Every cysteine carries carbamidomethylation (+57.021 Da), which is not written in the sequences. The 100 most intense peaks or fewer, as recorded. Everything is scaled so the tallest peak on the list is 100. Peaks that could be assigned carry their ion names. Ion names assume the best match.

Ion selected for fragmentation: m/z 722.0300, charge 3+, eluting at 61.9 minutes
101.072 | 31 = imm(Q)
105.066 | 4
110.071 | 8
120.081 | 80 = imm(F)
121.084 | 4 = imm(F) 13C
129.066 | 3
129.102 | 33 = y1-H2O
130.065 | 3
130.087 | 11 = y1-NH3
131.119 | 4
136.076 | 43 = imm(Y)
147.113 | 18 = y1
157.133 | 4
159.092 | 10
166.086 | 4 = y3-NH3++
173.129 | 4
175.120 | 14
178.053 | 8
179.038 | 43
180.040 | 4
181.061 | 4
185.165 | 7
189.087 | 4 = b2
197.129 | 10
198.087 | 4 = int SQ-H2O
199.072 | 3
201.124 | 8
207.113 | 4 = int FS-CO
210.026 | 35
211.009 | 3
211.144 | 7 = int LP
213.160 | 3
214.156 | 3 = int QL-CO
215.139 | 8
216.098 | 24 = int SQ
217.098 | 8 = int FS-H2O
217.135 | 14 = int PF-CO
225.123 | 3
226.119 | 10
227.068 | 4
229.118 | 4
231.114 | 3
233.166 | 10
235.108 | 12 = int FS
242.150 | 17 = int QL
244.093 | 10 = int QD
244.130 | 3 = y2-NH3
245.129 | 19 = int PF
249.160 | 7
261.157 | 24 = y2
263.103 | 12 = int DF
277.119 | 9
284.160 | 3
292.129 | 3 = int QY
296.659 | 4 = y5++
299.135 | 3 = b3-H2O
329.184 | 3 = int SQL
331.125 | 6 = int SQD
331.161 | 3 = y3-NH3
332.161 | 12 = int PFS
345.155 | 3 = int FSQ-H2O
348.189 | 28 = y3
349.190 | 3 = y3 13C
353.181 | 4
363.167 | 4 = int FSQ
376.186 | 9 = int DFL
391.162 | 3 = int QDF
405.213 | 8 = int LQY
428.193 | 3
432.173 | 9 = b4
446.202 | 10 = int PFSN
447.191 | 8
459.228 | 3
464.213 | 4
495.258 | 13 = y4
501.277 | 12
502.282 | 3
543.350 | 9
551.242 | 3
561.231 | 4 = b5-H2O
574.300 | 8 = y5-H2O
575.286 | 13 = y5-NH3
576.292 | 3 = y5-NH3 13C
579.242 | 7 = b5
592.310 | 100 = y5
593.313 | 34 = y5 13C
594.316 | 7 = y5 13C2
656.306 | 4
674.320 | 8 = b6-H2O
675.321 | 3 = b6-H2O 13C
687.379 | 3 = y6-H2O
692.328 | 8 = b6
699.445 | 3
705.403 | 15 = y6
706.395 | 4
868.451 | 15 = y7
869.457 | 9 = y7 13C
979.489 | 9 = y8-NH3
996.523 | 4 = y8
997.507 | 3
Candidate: TSQDFLFSQLQYLPFSNK as its M+1 isotope
Confidence: 90%
Mods: none | Chemical formula: C101H147N23O30 | Calculated mass: 2162.0684 Da | Bonds covered: 12 of 17 | Protein: Nuclear pore complex protein Nup205 (NUP205, Q92621) | Order not shown by the fragments: T1-S2, Q3-D4, F7-L10

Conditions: Material from Homo sapiens was analysed. Sample conditions: material: ejaculated spermatozoa. Proteolytic enzyme: trypsin. Note that fragmentation was by HCD.